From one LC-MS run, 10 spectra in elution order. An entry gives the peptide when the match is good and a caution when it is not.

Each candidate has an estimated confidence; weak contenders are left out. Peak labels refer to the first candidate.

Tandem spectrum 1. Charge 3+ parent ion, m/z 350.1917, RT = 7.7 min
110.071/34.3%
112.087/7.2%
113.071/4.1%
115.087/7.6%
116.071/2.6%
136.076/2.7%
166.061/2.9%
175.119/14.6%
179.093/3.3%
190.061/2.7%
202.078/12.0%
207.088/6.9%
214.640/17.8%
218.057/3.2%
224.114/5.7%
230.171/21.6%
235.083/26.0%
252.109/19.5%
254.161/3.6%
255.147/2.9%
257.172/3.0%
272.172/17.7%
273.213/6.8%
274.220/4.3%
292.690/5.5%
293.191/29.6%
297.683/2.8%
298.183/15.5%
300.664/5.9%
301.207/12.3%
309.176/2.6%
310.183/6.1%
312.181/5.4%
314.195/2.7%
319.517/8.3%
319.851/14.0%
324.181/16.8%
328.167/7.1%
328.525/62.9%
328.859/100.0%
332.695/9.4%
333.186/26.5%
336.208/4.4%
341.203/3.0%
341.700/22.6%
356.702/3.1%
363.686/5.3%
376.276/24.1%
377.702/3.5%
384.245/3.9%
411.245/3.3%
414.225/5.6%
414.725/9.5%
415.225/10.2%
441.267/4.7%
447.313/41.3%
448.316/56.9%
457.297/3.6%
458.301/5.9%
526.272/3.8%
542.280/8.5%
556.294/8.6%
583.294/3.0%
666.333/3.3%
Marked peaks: 175.119: y(1) +R | 272.172: y(2) +P | 214.640: y(3)++ +R | 300.664: y(5)++ +GD | 301.207: b(1) +[TMT6plex]-A | 254.161: y(2)-H2O | 255.147: y(2)-NH3 | 411.245: y(3)-NH3 | 526.272: y(4)-NH3 | 583.294: y(5)-NH3 | 384.245: b(2)-CH4SO | 441.267: b(3)-CH4SO | 556.294: b(4)-CH4SO | 273.213: a(1) | 328.525: p-CH4SO+++ | 112.087: imm R-NH3 | 230.171: cleaved tag | 328.859: p-CH4SO+++ isotope
Matches:
#1 [TMT6plex]-AM[Oxidation]GDRPR isolated at M+1 (85%)
Calculated monoisotopic mass: 1046.5494 Da
Source protein: Oleate hydratase (EU348_03940, A0A411DJC5)
Order taken from the database: G3-D4

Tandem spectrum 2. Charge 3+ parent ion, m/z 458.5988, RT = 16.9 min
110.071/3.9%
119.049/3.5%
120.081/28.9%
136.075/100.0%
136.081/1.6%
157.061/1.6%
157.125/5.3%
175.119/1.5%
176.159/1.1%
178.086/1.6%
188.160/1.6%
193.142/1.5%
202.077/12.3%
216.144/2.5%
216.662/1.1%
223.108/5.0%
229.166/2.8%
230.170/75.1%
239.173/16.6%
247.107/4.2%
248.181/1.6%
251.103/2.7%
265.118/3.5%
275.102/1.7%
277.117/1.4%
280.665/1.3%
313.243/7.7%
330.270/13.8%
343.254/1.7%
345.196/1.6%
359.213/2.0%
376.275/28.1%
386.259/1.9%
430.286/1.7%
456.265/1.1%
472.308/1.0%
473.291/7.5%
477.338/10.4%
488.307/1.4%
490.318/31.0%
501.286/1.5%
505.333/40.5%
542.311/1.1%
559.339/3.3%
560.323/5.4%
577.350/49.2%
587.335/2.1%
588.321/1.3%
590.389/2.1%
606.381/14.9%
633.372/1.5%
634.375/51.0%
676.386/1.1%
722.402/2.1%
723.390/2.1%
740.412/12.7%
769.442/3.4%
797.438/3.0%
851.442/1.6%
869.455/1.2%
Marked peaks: 376.275: y(1) +K[TMT6plex] | 490.318: y(2) +N | 577.350: y(3) +S | 740.412: y(4) +Y | 869.455: y(5) +E | 505.333: b(2) +K[TMT6plex]F | 634.375: b(3) +E | 797.438: b(4) +Y | 472.308: y(2)-H2O | 473.291: y(2)-NH3 | 559.339: y(3)-H2O | 560.323: y(3)-NH3 | 280.665: y(3)-NH3++ | 722.402: y(4)-H2O | 723.390: y(4)-NH3 | 851.442: y(5)-H2O | 488.307: b(2)-NH3 | 330.270: a(1) | 477.338: a(2) | 606.381: a(3) | 769.442: a(4) | 223.108: internal YS-CO | 251.103: internal YS | 277.117: internal FE | 120.081: imm F | 136.075: imm Y | 230.170: cleaved tag
Matches:
#1 K[TMT6plex]FEYSNK[TMT6plex] (70%)
#2 [TMT6plex]-KFEYSNK[TMT6plex] (20%)
The fragments leave the site open.
Source protein: Glutamate-1-semialdehyde 2,1-aminomutase (hemL, A0AAD1DVB4)

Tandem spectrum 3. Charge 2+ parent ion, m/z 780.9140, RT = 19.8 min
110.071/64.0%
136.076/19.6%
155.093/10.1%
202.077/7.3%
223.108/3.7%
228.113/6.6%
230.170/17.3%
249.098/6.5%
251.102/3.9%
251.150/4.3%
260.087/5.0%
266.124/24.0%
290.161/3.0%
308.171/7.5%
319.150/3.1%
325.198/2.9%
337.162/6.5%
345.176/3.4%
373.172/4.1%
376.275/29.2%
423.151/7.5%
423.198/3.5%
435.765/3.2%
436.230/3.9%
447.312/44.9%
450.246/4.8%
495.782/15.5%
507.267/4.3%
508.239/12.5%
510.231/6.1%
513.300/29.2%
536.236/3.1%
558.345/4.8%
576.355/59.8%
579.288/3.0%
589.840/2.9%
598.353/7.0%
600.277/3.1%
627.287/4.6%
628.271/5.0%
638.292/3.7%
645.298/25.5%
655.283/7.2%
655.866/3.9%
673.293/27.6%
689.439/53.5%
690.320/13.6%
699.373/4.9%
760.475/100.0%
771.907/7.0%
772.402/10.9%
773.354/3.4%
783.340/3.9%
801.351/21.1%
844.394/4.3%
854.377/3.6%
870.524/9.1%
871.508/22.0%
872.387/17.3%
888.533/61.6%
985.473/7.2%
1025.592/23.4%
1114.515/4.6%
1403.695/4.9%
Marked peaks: 376.275: y(1) +K[TMT6plex] | 447.312: y(2) +A | 576.355: y(3) +E | 689.439: y(4) +I | 760.475: y(5) +A | 888.533: y(6) +Q | 1025.592: y(7) +H | 513.300: y(7)++ | 598.353: y(9)++ +GL | 655.866: y(10)++ +D | 251.102: b(2) +YS | 423.151: b(4) +DG | 536.236: b(5) +L | 673.293: b(6) +H | 801.351: b(7) +Q | 872.387: b(8) +A | 985.473: b(9) +I | 1114.515: b(10) +E | 558.345: y(3)-H2O | 870.524: y(6)-H2O | 871.508: y(6)-NH3 | 435.765: y(6)-H2O++ | 589.840: y(9)-NH3++ | 655.283: b(6)-H2O | 783.340: b(7)-H2O | 854.377: b(8)-H2O | 223.108: a(2) | 508.239: a(5) | 645.298: a(6) | 773.354: a(7) | 844.394: a(8) | 771.907: p-H2O++ | 772.402: p-NH3++ | 251.150: internal LH | 260.087: internal SDG | 266.124: internal HQ | 308.171: internal GLH | 337.162: internal HQA | 373.172: internal SDGL | 423.198: internal DGLH | 436.230: internal GLHQ | 450.246: internal LHQA | 110.071: imm H | 136.076: imm Y | 230.170: cleaved tag
Matches:
#1 YSDGLHQAIEAK[TMT6plex] (99%)
Calculated monoisotopic mass: 1559.8147 Da
Order taken from the database: Y1-S2

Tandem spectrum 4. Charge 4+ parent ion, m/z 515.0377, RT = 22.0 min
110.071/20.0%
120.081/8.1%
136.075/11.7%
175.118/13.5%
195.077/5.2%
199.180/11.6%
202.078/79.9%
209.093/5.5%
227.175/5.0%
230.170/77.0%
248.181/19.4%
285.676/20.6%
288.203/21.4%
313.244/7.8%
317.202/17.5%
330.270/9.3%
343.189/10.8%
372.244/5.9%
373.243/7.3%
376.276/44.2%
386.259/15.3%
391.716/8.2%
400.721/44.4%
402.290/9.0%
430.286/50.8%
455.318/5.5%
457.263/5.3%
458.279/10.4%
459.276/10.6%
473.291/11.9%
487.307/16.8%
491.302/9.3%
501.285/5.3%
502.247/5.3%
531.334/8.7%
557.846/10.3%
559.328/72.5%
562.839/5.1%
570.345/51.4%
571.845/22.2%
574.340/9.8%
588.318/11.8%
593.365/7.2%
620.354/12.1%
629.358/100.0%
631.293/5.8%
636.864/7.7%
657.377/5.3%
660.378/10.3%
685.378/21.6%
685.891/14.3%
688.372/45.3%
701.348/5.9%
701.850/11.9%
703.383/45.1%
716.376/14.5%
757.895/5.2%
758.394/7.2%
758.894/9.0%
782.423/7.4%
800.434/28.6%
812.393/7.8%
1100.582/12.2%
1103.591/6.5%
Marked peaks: 376.276: y(1) +K[TMT6plex] | 491.302: y(2) +D | 574.340: y(3) +T[Dehydrated] | 703.383: y(4) +E | 800.434: y(5) +P | 400.721: y(5)++ | 636.864: y(7)++ +K[TMT6plex]D | 457.263: y(8)+++ +P | 317.202: b(1) +[TMT6plex]-S | 430.286: b(2) +L | 559.328: b(3) +E | 688.372: b(4) +E | 571.845: b(6)++ +PK[TMT6plex] | 629.358: b(7)++ +D | 473.291: y(2)-H2O | 343.189: y(4)-H2O++ | 782.423: y(5)-H2O | 391.716: y(5)-H2O++ | 562.839: b(6)-H2O++ | 620.354: b(7)-H2O++ | 402.290: a(2) | 531.334: a(3) | 660.378: a(4) | 455.318: internal PK[TMT6plex] | 570.345: internal PK[TMT6plex]D | 230.170: cleaved tag
Matches:
#1 [TMT6plex]-SLEEPK[TMT6plex]DPET[Dehydrated]DK[TMT6plex] (75%)
#2 [TMT6plex]-SLEEPK[TMT6plex]DPETD[Dehydrated]K[TMT6plex] (10%)
#3 [TMT6plex]-SLEEPK[TMT6plex]DPE[Dehydrated]TDK[TMT6plex] (5%)
The fragments leave the site open.
Source protein: Tryptophan--tRNA ligase (trpS, A0A5R9PQP6)

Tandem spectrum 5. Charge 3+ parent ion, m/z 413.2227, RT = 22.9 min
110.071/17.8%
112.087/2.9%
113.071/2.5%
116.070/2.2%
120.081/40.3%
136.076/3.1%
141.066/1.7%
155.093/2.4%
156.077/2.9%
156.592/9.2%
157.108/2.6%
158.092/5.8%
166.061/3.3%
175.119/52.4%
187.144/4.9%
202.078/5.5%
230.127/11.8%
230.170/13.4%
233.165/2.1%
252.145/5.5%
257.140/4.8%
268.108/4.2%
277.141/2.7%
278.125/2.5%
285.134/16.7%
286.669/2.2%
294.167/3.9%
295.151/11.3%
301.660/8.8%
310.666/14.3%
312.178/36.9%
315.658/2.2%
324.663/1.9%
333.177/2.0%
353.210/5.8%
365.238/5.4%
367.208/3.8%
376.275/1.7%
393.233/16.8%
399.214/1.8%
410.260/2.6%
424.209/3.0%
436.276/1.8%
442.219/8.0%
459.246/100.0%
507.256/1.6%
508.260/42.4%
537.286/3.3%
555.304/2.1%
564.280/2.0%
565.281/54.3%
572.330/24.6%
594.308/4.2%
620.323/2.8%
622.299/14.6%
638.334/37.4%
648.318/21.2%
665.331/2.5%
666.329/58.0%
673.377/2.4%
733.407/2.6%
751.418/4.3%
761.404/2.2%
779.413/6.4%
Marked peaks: 175.119: y(1) +R | 312.178: y(2) +H | 156.592: y(2)++ | 459.246: y(3) +F | 230.127: y(3)++ | 572.330: y(4) +I | 286.669: y(4)++ | 673.377: y(5) +T | 393.233: b(1) +[TMT6plex]-Y | 508.260: b(2) +D | 565.281: b(3) +G | 666.329: b(4) +T | 779.413: b(5) +I | 157.108: y(1)-H2O | 158.092: y(1)-NH3 | 294.167: y(2)-H2O | 295.151: y(2)-NH3 | 442.219: y(3)-NH3 | 555.304: y(4)-NH3 | 648.318: b(4)-H2O | 761.404: b(5)-H2O | 365.238: a(1) | 537.286: a(3) | 638.334: a(4) | 751.418: a(5) | 257.140: internal FH-CO | 285.134: internal FH | 110.071: imm H | 112.087: imm R-NH3 | 120.081: imm F | 136.076: imm Y | 230.170: cleaved tag
Matches:
#1 [TMT6plex]-YDGTIFHR (99%)
Calculated monoisotopic mass: 1236.6454 Da
Order taken from the database: none

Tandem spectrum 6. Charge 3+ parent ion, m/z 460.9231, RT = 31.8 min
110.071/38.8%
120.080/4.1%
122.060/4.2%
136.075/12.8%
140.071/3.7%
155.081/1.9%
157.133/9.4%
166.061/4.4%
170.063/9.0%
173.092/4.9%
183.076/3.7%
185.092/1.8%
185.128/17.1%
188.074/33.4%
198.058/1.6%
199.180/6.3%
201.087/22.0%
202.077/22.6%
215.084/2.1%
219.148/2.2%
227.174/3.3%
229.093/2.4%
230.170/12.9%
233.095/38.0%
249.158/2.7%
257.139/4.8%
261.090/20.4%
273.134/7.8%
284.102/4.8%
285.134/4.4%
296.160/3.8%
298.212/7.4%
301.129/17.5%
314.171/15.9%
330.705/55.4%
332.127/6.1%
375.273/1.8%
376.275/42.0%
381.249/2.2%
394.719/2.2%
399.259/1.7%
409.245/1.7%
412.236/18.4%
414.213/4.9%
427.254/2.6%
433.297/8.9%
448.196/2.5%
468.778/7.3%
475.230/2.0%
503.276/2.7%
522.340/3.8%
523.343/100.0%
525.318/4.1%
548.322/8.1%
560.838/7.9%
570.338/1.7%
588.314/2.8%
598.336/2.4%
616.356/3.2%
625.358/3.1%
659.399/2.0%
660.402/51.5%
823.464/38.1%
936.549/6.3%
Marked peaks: 376.275: y(1) +K[TMT6plex] | 523.343: y(2) +F | 660.402: y(3) +H | 330.705: y(3)++ | 823.464: y(4) +Y | 412.236: y(4)++ | 936.549: y(5) +I | 468.778: y(5)++ | 525.318: y(6)++ +L | 560.838: y(7)++ +A | 625.358: y(8)++ +E | 261.090: b(2) +ME | 332.127: b(3) +A | 616.356: y(8)-H2O++ | 233.095: a(2) | 157.133: internal AL-CO | 173.092: internal EA-CO | 183.076: internal EA-H2O | 185.128: internal AL | 199.180: internal LI-CO | 201.087: internal EA | 227.174: internal LI | 257.139: internal HF-CO | 273.134: internal YH-CO | 285.134: internal HF | 296.160: internal EAL-H2O | 298.212: internal ALI | 301.129: internal YH | 314.171: internal EAL | 414.213: internal IYH | 427.254: internal EALI | 448.196: internal YHF | 110.071: imm H | 120.080: imm F | 136.075: imm Y | 230.170: cleaved tag
Matches:
#1 MEALIYHFK[TMT6plex] (99%)
Calculated monoisotopic mass: 1379.7474 Da
Order taken from the database: none

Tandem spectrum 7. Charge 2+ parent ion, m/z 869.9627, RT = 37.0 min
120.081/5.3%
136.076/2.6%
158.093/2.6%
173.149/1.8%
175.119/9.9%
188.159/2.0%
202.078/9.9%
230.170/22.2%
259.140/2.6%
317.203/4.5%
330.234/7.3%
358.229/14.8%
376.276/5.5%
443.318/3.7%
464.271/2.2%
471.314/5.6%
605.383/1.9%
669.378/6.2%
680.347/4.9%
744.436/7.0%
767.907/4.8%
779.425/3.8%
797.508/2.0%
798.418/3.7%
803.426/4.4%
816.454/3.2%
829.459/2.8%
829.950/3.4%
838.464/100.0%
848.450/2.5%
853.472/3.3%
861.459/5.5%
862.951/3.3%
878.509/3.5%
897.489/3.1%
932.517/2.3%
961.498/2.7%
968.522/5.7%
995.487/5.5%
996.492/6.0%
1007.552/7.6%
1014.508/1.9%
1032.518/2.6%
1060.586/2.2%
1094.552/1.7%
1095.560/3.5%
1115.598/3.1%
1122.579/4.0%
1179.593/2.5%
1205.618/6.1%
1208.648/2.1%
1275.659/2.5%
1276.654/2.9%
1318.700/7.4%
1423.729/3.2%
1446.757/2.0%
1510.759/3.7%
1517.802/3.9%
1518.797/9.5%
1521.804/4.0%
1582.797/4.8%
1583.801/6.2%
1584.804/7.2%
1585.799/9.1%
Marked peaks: 175.119: y(1) +R | 744.436: y(7) | 1275.659: y(12) | 317.203: b(1) +[TMT6plex]-S | 464.271: b(2) +F | 680.347: b(4) +SE | 995.487: b(7) +VTD | 1094.552: b(8) +V | 158.093: y(1)-NH3 | 120.081: imm F | 230.170: cleaved tag | 996.492: b(7) isotope | 1276.654: y(12) isotope
Matches:
#1 [TMT6plex]-SFSEVTDVLAQTGR (85%)
Calculated monoisotopic mass: 1737.9100 Da
Order taken from the database: S3-E4, V5-D7, L9-G13

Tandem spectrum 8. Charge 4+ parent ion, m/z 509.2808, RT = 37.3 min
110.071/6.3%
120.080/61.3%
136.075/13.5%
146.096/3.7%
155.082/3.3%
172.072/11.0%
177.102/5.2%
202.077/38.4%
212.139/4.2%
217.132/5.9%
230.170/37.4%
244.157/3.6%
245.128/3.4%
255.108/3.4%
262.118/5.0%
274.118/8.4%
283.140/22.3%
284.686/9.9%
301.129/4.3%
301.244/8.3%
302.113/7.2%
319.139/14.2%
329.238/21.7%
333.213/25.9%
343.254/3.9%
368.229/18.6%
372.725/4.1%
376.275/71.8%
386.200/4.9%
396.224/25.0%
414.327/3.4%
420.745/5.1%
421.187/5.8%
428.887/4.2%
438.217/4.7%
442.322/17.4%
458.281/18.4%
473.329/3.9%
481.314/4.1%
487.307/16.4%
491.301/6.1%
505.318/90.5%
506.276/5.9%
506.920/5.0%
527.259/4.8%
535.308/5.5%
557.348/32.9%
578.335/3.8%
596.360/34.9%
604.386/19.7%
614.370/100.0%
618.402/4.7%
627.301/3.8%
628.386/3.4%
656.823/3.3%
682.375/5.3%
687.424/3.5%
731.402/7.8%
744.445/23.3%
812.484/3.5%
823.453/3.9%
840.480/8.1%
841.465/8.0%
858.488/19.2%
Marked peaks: none
Matches: unidentified

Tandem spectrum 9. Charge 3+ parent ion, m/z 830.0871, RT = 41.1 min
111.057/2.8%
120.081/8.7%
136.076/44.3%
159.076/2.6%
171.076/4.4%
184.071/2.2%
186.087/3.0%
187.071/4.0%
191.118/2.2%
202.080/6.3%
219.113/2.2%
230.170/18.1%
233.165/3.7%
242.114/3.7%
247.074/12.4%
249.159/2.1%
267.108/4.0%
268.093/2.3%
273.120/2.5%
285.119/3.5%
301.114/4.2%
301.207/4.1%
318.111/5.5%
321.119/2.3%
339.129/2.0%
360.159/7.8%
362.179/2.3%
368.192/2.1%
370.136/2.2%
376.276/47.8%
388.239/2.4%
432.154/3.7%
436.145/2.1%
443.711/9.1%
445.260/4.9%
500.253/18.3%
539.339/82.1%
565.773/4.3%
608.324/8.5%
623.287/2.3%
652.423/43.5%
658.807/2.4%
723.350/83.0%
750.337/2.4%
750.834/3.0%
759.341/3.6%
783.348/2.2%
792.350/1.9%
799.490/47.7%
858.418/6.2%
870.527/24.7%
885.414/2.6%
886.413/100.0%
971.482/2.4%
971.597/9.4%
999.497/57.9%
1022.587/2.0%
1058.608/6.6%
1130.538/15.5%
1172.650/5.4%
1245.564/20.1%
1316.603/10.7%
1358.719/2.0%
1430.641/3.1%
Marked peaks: none
Matches: no confident match

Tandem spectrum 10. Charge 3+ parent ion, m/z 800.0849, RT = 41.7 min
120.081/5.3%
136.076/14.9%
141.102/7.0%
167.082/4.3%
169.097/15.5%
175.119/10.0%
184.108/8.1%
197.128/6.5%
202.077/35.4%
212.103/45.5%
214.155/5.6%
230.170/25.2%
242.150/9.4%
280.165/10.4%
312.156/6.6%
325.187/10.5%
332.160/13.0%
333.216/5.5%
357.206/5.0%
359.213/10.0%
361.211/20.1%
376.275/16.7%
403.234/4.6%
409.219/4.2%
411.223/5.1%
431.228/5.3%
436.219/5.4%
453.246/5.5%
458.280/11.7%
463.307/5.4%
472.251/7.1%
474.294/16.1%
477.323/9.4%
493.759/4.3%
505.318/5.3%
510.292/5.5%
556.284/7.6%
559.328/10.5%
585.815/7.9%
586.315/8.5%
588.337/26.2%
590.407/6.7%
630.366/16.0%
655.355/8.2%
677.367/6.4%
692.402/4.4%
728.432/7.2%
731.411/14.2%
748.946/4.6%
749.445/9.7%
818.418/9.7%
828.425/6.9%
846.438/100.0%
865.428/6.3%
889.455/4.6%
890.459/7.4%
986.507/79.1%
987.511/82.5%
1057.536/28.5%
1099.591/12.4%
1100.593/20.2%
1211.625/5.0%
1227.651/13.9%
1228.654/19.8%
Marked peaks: 175.119: y(1) +R | 409.219: y(3) +AY | 556.284: y(4) +F | 655.355: y(5) +V | 818.418: y(6) +Y | 889.455: y(7) +A | 986.507: y(8) +P | 493.759: y(8)++ | 1099.591: y(9) +L | 359.213: b(1) +[TMT6plex]-E | 458.280: b(2) +V | 559.328: b(3) +T | 630.366: b(4) +A | 731.411: b(5) +T | 846.438: b(6) +D | 1057.536: b(8) +PN | 828.425: b(6)-H2O | 141.102: internal PA-CO | 169.097: internal PA | 184.108: internal PN-CO | 212.103: internal PN | 325.187: internal PNI | 332.160: internal PAY | 411.223: internal Q[Deamidated]LPA | 431.228: internal PAYV | 120.081: imm F | 136.076: imm Y | 230.170: cleaved tag | 987.511: y(8) isotope
Matches:
#1 [TMT6plex]-EVTATDPNIQ[Deamidated]LPAYVFAYR (60%)
#2 [TMT6plex]-EVTATDPNIQLPAYVFAYR isolated at M+1 (25%)
Either deamidation, or the instrument picked a heavier isotope.

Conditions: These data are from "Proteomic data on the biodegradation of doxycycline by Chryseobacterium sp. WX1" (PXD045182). The sample is from Chryseobacterium sp. P567. Cells lysed in 8 M urea/1% SDS with sonication, BCA quantified, reduced, alkylated, digested; peptides TMT-labelled, pooled, fractionated by high-pH C18 UPLC; fractions analysed on Orbitrap Exploris 480. The peptides result from digestion with trypsin. MS/MS on Orbitrap Exploris 480, fragmentation by HCD.